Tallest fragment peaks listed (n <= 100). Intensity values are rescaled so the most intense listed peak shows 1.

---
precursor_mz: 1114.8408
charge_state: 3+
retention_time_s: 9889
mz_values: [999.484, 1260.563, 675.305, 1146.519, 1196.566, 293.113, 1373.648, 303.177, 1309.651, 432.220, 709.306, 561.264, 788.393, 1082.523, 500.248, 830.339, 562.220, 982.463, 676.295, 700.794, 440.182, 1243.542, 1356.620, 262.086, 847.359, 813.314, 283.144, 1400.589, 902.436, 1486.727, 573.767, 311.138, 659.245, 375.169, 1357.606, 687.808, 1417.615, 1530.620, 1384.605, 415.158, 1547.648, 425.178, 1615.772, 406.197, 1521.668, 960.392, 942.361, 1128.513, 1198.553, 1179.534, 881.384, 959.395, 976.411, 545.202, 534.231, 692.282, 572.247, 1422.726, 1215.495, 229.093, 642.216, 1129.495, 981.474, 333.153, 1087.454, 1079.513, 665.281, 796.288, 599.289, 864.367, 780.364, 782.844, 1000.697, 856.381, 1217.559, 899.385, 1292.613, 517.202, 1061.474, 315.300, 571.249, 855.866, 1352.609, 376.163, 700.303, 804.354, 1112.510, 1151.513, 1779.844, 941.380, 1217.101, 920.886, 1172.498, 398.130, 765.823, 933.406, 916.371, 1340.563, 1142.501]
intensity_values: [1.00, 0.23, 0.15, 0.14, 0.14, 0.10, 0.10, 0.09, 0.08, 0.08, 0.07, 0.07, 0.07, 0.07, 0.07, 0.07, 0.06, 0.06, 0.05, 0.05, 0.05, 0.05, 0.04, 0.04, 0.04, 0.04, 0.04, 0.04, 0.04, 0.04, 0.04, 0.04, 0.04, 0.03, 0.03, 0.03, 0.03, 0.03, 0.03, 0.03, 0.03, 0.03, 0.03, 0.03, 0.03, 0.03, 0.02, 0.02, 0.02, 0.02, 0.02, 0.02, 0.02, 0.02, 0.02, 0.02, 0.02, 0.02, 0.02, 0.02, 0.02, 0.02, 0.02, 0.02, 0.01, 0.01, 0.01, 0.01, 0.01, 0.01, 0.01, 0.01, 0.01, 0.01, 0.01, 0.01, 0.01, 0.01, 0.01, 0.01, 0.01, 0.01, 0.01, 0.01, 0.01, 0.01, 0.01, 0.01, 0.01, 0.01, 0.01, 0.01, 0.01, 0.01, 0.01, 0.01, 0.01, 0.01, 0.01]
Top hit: ADNNFNK(+43.01)EQQNAFYEILNM(+15.99)PNLNEEQR (fairly confident)
Modified residues: carbamylation on K7 and oxidation on M19 | Calculated monoisotopic mass: 3341.5007 Da | Intensity explained: 84% | Source protein: Immunoglobulin G-binding protein A (spa, P38507) | Location: 154-180 | Organism: Staphylococcus aureus | Neutral mass: 3341.501 Da | Order not fixed by the main ion series: A1-N4, N6-K7, Q9-A12, Q26-R27
Fragment assignments:
y2: 303.177
y3: 432.220
y4: 561.264
y5: 675.305
y6: 788.393
y7: 902.436
y8: 999.484
y8^2+: 500.248
y9: 1146.519
y9^2+: 573.767
y10: 1260.563
y11: 1373.648
y12: 1486.727
y13: 1615.772
b4: 415.158
b5: 562.220
b7: 847.359
b8: 976.411
b12: 1417.615
b12^2+: 709.306
b13^2+: 782.844
b14^2+: 864.367
b19^2+: 1172.498
y8-H2O: 981.474
y8-NH3: 982.463
y9-CH4SO: 1082.523
y9-H2O: 1128.513
y9-NH3: 1129.495
y10-CH4SO: 1196.566
y10-NH3: 1243.542
y11-CH4SO: 1309.651
y11-NH3: 1356.620
y12-CH4SO: 1422.726
b4-NH3: 398.130
b5-NH3: 545.202
b6-NH3: 659.245
b7-NH3: 830.339
b8-NH3: 959.395
b9-NH3: 1087.454
b10-NH3: 1215.495
b11-NH3^2+: 665.281
b12-NH3: 1400.589
b12-H2O^2+: 700.303
b12-NH3^2+: 700.794
b13-NH3: 1547.648
b14-NH3^2+: 855.866
a5: 534.231
int. NN: 229.093
int. NM(+15.99): 262.086
int. FY-CO: 283.144
int. YE: 293.113
int. FY: 311.138
int. NAF: 333.153
int. LNM(+15.99): 375.169
int. NNF: 376.163
int. YEI: 406.197
int. FYE: 440.182
b8-NH3 iso1: 960.392

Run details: The sample derives from Arabidopsis thaliana. Conditions of this sample: material: seedling nuclei; time: 10 days old; genotype: DEK3 T313A-GFP (phospho-null); treatment: GFP immunoprecipitation; extract: anti-GFP pull-down of cross-linked nuclear extract. The enzyme used for digestion was trypsin. These are HCD spectra acquired on Q Exactive.